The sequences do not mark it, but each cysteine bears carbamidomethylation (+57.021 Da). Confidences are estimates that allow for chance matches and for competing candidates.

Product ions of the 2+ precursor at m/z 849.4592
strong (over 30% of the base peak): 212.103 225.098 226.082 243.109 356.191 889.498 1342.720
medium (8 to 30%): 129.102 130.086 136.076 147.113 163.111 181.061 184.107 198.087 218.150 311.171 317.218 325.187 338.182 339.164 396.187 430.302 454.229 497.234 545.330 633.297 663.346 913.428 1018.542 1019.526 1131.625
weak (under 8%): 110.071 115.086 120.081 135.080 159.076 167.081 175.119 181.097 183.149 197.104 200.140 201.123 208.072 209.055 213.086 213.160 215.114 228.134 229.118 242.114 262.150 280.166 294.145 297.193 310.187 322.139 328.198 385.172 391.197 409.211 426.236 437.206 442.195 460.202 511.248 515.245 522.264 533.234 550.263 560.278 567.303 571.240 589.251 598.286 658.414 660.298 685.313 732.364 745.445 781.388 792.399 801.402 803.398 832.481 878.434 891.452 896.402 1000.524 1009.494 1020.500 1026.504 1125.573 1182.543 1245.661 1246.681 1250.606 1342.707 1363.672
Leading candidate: QNLPNLEGSSIDIVAK
Assignment confidence: 99%
Mods: none | Elemental formula: C73H124N20O26 | Calculated monoisotopic mass: 1696.8996 Da | Error: +2.5 ppm | Protein: Transketolase (Synpcc7942_0538, Q31QU9) | Organism: Synechococcus elongatus | Measured neutral mass: 1696.904 Da | Order not fixed by the main ion series: Q1-N2
Explained peaks: 243.109 = b2, 1342.720 = y13, 356.191 = b3, 212.103 = internal PN, 889.498 = y9, 226.082 = b2-NH3, 225.098 = b2-H2O, 218.150 = y2, 338.182 = b3-H2O, 339.164 = b3-NH3, 317.218 = y3, 325.187 = internal NLP, 454.229 = internal PNLE, 1018.542 = y10, 147.113 = y1, 1131.625 = y11, 430.302 = y4, 663.346 = b6-NH3, 545.330 = y5, 129.102 = y1-H2O, 130.086 = y1-NH3, 184.107 = internal PN-CO, 200.140 = y2-H2O, 550.263 = b5-NH3, 328.198 = a3, 745.445 = y7, 228.134 = internal NL, 832.481 = y8, 215.114 = a2, 1250.606 = b12-H2O, 1245.661 = y12, 201.123 = y2-NH3, 1000.524 = y10-H2O, 658.414 = y6, 511.248 = internal PNLEG, 229.118 = internal ID, 213.160 = internal IV, 598.286 = internal PNLEGS

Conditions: Species: Synechococcus elongatus PCC 7942 = FACHB-805. APEX2 proximity labeling with biotin phenol and H2O2, streptavidin enrichment, SDS-PAGE, in-gel trypsin digestion; nanoLC C18 with Easy-nLC 1000, Q Exactive, top-15 DDA with HCD. Sample conditions: strain: PCC 7942; material: cells; genotype: sucrose export strain (CscB-SPS); extract: streptavidin-enriched biotinylated proteins; comparison: NblS-APEX2 bait versus parent strain without fusion. Digestion was done with trypsin. For these measurements the instrument was Q Exactive. Where isotope peaks gave a fragment's charge, it was converted to its singly charged m/z.